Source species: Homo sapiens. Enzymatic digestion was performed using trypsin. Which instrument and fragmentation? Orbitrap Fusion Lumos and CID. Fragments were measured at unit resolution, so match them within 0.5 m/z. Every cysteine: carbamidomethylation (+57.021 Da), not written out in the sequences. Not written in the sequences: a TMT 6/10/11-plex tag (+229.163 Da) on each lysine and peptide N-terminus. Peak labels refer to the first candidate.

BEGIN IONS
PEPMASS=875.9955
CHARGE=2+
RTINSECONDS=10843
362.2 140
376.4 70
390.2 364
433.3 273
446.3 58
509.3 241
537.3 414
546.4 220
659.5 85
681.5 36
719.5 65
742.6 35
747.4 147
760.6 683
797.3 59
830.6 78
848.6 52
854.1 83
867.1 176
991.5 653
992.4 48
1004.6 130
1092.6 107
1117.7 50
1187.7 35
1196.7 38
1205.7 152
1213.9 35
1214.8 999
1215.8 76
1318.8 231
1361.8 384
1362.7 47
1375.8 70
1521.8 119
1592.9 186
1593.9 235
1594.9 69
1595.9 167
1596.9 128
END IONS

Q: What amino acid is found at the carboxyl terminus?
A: Lysine, i.e. K.

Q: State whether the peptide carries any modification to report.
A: No modification to report.

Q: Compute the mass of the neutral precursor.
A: M = (m/z − 1.00728) × 2 = 1749.976 Da.

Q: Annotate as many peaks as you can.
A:
376.4  y1
433.3  y2
546.4  y3
659.5  y4
760.6  y5
1004.6  y7
1117.7  y8
1214.8  y9
1361.8  y10
681.5  y10 2+
390.2  b1
537.3  b2
747.4  b4
991.5  b6
1092.6  b7
1205.7  b8
1318.8  b9
1375.8  b10
742.6  y5-H2O
1196.7  y9-H2O
1187.7  b8-H2O
362.2  a1
509.3  a2
719.5  a4
848.6  a5
867.1  precursor-H2O 2+
992.4  b6 isotope
1215.8  y9 isotope
1362.7  y10 isotope

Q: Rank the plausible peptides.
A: CFPLEDTLLGK
Certainty: 0.99

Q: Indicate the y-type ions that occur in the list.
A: y1, y2, y3, y4, y5, y7, y8, y9 and y10.